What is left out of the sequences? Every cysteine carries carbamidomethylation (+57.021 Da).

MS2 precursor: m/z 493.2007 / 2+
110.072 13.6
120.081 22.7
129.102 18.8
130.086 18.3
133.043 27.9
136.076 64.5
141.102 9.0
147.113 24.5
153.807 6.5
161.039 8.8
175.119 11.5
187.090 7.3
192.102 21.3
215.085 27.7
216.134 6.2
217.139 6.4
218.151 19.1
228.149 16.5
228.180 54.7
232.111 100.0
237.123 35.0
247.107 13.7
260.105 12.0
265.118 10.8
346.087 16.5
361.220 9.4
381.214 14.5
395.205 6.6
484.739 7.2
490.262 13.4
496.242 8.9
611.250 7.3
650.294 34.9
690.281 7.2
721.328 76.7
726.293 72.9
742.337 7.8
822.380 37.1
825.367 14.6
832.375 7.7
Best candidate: CVDDDYAK
Posterior probability: 0.99
Molecular formula: C40H60N10O17S; Calculated mass: 984.3859 Da; Intensity explained: 46%; Cleavages seen: 6 of 7; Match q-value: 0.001; Taxon: Equus caballus; Termini: one end was not made by the enzyme
Interpreted peaks: y_1-H2O+ at 129.102, y_1-NH3+ at 130.086, a_1+ at 133.043, immonium Y at 136.076, y_1+ at 147.113, y_2+ at 218.151, a_2+ at 232.111, b_2+ at 260.105, int. DDD at 346.087, y_3+ at 381.214, y_4+ at 496.242, y_6+ at 726.293, y_7+ at 825.367

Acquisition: Derived from Equus caballus. Experimental condition: material: spermatozoa (semen pellet). Digestion enzyme: trypsin. Setup: Q Exactive HF, HCD.